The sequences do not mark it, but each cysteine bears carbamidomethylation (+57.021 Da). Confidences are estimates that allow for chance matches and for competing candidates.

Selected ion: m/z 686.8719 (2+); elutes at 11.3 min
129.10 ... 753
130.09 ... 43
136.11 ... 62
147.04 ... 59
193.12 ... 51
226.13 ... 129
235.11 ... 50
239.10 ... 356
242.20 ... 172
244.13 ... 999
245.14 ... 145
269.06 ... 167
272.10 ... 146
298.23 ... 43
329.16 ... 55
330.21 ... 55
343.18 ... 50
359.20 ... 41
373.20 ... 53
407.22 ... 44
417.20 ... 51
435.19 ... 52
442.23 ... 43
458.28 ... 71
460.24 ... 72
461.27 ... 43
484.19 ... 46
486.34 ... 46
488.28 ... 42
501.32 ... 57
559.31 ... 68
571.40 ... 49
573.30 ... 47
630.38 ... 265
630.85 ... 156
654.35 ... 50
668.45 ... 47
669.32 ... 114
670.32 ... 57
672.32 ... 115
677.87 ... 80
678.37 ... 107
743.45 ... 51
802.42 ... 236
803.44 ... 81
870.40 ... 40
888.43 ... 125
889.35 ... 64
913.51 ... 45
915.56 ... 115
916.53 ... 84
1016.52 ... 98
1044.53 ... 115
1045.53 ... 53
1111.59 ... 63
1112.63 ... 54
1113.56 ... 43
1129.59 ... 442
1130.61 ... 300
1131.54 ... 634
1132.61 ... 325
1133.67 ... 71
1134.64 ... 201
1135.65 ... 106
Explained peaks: y1-H2O = 129.10 | y1 = 147.04 | y2-H2O = 226.13 | b2 = 242.20 | y2 = 244.13 | b3 = 329.16 | y3 = 359.20 | y7++ = 373.20 | y4-H2O = 442.23 | b4 = 458.28 | y4 = 460.24 | y5 = 559.31 | b5 = 571.40 | y6 = 630.38 | p-H2O++ = 677.87 | b7 = 743.45 | y8 = 802.42 | y8 isotope = 803.44 | b9 = 913.51 | y9 = 915.56 | y9 isotope = 916.53 | y10 = 1044.53 | y10 isotope = 1045.53 | b11-H2O = 1111.59 | b11 = 1129.59 | b11 isotope = 1130.61 | y11 = 1131.54 | y11 isotope = 1132.61
Proposed peptide: IKSELGDAVTDPK (prob. 0.99)
Precursor mass error: +3.4 ppm
Intensity explained: 64%
Bonds covered: 11 of 12
Taxon: Nitrosopumilus maritimus

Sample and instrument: Taxonomy: Nitrosopumilus maritimus SCM1. Mid-exponential cells; proteins extracted by modified bead-beating method, trypsin digested; LC-MS/MS on Dionex nanoLC coupled to Thermo Orbitrap Fusion. Recorded for this sample: strain: SCM1; material: whole cells; medium: trace metal clean medium with 1 mM ammonia. enzyme=trypsin. Instrument = Orbitrap Fusion. Fragment m/z values are accurate only to about 0.5.